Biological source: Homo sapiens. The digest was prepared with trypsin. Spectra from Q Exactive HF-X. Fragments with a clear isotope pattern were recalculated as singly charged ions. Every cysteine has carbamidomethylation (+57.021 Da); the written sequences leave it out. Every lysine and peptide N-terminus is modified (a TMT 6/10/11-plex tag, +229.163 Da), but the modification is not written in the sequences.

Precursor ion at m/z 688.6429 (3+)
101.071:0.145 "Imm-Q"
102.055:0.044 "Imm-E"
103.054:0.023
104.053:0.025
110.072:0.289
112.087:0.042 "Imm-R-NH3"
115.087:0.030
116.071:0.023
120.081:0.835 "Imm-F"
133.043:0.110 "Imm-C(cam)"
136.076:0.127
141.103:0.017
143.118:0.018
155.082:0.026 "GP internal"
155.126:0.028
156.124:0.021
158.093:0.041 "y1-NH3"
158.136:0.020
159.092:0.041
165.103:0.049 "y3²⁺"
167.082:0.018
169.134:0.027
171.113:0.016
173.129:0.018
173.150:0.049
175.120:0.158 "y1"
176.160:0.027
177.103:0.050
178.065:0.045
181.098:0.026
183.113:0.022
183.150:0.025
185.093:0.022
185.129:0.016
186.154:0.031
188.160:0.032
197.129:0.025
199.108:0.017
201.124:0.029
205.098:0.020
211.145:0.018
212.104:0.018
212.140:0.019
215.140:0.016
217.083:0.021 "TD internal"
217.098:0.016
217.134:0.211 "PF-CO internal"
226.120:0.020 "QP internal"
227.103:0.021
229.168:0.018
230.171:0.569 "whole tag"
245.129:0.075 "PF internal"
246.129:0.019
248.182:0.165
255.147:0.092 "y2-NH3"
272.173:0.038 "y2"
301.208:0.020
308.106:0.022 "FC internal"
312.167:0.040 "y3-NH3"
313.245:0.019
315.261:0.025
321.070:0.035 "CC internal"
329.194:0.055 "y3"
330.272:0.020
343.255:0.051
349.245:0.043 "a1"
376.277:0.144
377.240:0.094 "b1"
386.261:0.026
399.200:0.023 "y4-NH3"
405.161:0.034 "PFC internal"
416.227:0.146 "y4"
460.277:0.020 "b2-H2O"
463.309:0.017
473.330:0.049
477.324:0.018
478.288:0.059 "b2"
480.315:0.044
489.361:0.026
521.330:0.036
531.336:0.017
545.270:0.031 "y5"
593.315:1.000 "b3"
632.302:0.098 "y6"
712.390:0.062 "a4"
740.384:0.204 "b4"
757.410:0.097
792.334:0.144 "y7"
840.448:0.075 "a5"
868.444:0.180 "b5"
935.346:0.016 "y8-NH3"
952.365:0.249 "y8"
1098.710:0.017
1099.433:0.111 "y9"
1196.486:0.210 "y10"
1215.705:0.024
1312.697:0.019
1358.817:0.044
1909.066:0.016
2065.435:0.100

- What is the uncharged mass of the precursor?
  The expression (m/z − 1.00728) × 3 evaluates to 2062.907 Da.

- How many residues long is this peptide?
  Peptide length = 15 residues.

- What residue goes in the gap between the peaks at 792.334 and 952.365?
  The residue mass of cysteine (C) with carbamidomethylation is 160.031, which matches the gap of 160.031.

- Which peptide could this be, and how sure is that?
  FTDFQPFCCSESGPR
Chance of being right: 99%
Competing matches: none

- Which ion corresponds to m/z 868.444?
  What appears at m/z 868.444 is b5, namely the first 5 residues (FTDFQ), charge 1+.